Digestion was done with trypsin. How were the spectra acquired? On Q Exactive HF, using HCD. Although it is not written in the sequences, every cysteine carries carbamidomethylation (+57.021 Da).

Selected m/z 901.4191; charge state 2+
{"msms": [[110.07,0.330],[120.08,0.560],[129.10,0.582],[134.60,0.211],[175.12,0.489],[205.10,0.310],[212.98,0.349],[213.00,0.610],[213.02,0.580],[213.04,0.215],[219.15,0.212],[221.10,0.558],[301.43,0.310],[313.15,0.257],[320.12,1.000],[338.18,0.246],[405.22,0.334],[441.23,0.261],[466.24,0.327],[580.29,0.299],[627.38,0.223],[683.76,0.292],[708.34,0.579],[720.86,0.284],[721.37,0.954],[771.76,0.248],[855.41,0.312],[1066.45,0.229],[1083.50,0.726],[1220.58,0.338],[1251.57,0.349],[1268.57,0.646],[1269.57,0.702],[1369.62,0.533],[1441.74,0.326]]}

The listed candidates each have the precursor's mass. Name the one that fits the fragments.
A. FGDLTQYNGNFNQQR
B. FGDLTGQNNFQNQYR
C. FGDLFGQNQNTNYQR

B, FGDLTGQNNFQNQYR. Count of matched b and y ions: 5 for A, 11 for B and 6 for C.

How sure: very high, 99%
Ions assigned: [(175.12, "y1 +R"), (338.18, "y2 +Y"), (466.24, "y3 +Q"), (580.29, "y4 +N"), (708.34, "y5 +Q"), (855.41, "y6 +F"), (1083.50, "y8 +NN"), (1268.57, "y10 +GQ"), (1369.62, "y11 +T"), (205.10, "b2 +FG"), (320.12, "b3 +D"), (1066.45, "y8-17"), (1251.57, "y10-17"), (120.08, "imm F"), (1269.57, "y10 M+1")]